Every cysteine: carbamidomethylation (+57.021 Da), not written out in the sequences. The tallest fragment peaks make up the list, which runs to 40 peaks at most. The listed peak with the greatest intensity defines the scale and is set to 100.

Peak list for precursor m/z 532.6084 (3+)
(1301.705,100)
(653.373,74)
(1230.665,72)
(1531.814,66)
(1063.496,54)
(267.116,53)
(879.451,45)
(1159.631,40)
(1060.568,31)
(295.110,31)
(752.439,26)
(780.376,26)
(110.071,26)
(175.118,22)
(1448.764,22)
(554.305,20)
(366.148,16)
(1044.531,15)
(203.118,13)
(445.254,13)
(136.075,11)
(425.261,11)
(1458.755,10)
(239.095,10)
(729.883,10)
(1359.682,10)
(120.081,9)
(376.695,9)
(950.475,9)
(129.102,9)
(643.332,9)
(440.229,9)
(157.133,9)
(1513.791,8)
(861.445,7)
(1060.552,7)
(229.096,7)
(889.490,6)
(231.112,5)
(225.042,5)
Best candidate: M(ox)FAAVGNHVVELHR
Certainty: very strong
Mods: oxidation on M1 | Chemical formula: C70H110N22O19S | Calculated mass: 1594.8038 Da | Precursor error: -0.3 ppm | Share of listed intensity explained: 69% | Bonds covered: 11 of 13 | Protein match: Ribosomal small subunit pseudouridine synthase A (rsuA, P0AA45) | Residues: 189-202 | Order not fixed by the main ion series: G6-N7, L12-H13
Fragment ions:
(1301.705,100) [y12+]
(653.373,74) [y5+]
(1230.665,72) [y11+]
(1531.814,66) [?]
(1063.496,54) [?]
(267.116,53) [a2+]
(879.451,45) [b9-CH4SO+]
(1159.631,40) [y10+]
(1060.568,31) [y9+]
(295.110,31) [b2+]
(752.439,26) [y6+]
(780.376,26) [b8-CH4SO+]
(110.071,26) [imm H]
(175.118,22) [y1+]
(1448.764,22) [y13+]
(554.305,20) [y4+]
(366.148,16) [b3+]
(1044.531,15) [?]
(203.118,13) [?]
(445.254,13) [y7++]
(136.075,11) [?]
(425.261,11) [y3+]
(1458.755,10) [?]
(239.095,10) [?]
(729.883,10) [?]
(1359.682,10) [?]
(120.081,9) [imm F]
(376.695,9) [?]
(950.475,9) [?]
(129.102,9) [?]
(643.332,9) [?]
(440.229,9) [?]
(157.133,9) [?]
(1513.791,8) [?]
(861.445,7) [?]
(1060.552,7) [?]
(229.096,7) [?]
(889.490,6) [y7+]
(231.112,5) [b2-CH4SO+]
(225.042,5) [?]

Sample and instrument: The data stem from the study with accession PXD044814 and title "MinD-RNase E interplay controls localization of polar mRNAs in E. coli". This sample is of Escherichia coli origin. Experimental condition: strain: chi1488 (minicell-producing); material: minicells (cell poles); extract: anti-GFP pull-down of MS2-GFP-bound RNA, on-bead tryptic digest. Proteolysis: trypsin. MS/MS acquired on Q Exactive Plus. The peak lists were processed by MaxQuant, which moves fragments of known charge to their 1+ m/z.